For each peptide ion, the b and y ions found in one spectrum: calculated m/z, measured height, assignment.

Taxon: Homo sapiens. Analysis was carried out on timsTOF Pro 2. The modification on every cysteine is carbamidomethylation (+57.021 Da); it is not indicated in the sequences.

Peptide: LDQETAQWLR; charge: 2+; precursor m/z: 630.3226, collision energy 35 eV
• [288.203,53] (y2)
• [357.177,54] (b3)
• [474.282,67] (y3)
• [486.219,63] (b4)
• [602.341,100] (y4)
• [673.378,98] (y5)
• [774.426,49] (y6)
• [903.468,54] (y7)
• [1031.527,65] (y8)
• [1146.554,36] (y9)

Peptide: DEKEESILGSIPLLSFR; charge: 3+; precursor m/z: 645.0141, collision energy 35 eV
• [245.077,17] (b2)
• [409.219,32] (y3)
• [501.243,38] (b9^2+)
• [502.214,61] (b4)
• [522.303,18] (y4)
• [631.257,63] (b5)
• [635.388,71] (y5)
• [716.414,29] (y13^2+)
• [718.289,96] (b6)
• [732.440,100] (y6)
• [831.373,41] (b7)
• [845.524,26] (y7)
• [932.556,18] (y8)
• [944.457,35] (b8)
• [989.578,70] (y9)
• [1088.511,4] (b10)
• [1201.595,41] (b11)

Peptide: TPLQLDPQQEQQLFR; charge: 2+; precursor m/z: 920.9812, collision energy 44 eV
• [440.250,55] (b4)
• [553.334,100] (b5)
• [563.330,43] (y4)
• [668.361,67] (b6)
• [691.389,39] (y5)
• [820.431,45] (y6)
• [948.490,61] (y7)
• [1021.531,63] (b9)
• [1076.548,29] (y8)
• [1173.601,42] (y9)
• [1288.628,58] (y10)
• [1529.771,24] (y12)

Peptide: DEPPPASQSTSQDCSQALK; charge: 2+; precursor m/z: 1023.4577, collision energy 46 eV
• [342.130,100] (b3)
• [459.293,98] (y4)
• [607.272,64] (b6)
• [706.355,90] (y6)
• [822.363,62] (b8)
• [909.395,87] (b9)
• [949.441,71] (y8)
• [1137.521,71] (y10)
• [1224.552,54] (y11)
• [1225.533,69] (b12)
• [1352.611,28] (y12)

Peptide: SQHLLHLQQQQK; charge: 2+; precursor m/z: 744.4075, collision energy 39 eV
• [275.171,33] (y2)
• [353.157,34] (b3)
• [403.230,48] (y3)
• [466.241,24] (b4)
• [531.289,54] (y4)
• [579.325,71] (b5)
• [659.347,63] (y5)
• [716.384,68] (b6)
• [772.431,23] (y6)
• [829.468,100] (b7)
• [909.490,19] (y7)
• [957.526,24] (b8)
• [1022.574,35] (y8)
• [1085.585,43] (b9)
• [1135.658,36] (y9)
• [1213.644,27] (b10)
• [1272.717,31] (y10)

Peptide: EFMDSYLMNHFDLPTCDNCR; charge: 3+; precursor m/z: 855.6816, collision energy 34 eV
• [277.118,43] (b2)
• [461.679,68] (y7^2+)
• [523.186,30] (b4)
• [575.734,73] (y9^2+)
• [610.218,35] (b5)
• [724.250,56] (y5)
• [765.805,52] (b12^2+)
• [774.820,71] (y12^2+)
• [825.298,30] (y6)
• [840.340,48] (y13^2+)
• [896.882,100] (y14^2+)
• [922.351,57] (y7)
• [978.414,74] (y15^2+)
• [1021.930,67] (y16^2+)
• [1079.443,49] (y17^2+)
• [1144.963,39] (y18^2+)
• [1150.462,16] (y9)
• [1218.497,42] (y19^2+)

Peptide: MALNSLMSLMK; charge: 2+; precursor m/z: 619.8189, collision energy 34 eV
• [278.153,50] (y2)
• [609.310,95] (y5)
• [630.328,100] (b6)
• [722.394,55] (y6)
• [809.426,41] (y7)
• [923.469,48] (y8)
• [1036.553,46] (y9)
• [1107.590,37] (y10)

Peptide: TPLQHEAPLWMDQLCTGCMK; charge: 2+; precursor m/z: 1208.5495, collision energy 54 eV
• [438.184,93] (y3)
• [440.250,96] (b4)
• [577.309,69] (b5)
• [706.352,87] (b6)
• [777.389,92] (b7)
• [1243.494,100] (y10)
• [1419.673,73] (b12)

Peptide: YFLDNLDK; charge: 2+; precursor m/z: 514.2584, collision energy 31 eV
• [375.224,27] (y3)
• [489.267,38] (y4)
• [539.250,19] (b4)
• [604.294,81] (y5)
• [717.378,100] (y6)
• [864.446,18] (y7)